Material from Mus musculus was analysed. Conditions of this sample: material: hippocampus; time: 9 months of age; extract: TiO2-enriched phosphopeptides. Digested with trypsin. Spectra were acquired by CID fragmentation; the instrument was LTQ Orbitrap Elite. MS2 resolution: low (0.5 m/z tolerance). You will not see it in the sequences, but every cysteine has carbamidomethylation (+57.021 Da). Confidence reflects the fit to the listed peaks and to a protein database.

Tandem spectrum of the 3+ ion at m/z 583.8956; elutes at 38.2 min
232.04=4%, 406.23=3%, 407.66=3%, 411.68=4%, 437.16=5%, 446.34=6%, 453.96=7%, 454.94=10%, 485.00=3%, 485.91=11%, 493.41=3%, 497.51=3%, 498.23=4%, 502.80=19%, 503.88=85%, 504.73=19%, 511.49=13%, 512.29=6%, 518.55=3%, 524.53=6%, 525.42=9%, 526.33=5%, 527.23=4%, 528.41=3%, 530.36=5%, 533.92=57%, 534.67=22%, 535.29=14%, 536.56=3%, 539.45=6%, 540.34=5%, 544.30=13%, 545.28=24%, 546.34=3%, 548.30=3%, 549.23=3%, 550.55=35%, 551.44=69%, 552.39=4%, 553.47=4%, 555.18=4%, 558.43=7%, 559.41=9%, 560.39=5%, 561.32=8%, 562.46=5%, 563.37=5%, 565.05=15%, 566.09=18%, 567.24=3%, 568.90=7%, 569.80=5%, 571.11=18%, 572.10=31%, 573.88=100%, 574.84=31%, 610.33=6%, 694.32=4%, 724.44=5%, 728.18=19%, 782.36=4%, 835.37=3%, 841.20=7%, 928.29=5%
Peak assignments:
y4	498.23
y6 +DD	728.18
y7 +L	841.20
y8 +S	928.29
b6	694.32
b7²⁺ +Q	411.68
b9²⁺ +SL	511.49
b8-H3PO4²⁺	406.23
b9-H2O²⁺	502.80
prec-H3PO4³⁺	551.44
Possible identities:
1) RS(ph)PSADQSLDDS(ph)PSK, 60%
2) RSPS(ph)ADQSLDDS(ph)PSK, 15%
3) RS(ph)PSADQSLDDSPS(ph)K, 10%
The site of the modification is ambiguous.
Protein match: Potassium voltage-gated channel subfamily KQT member 2 (Kcnq2, Q9Z351) | Residues: 437-451 | Taxon: Mus musculus | Precursor neutral mass: 1748.665 Da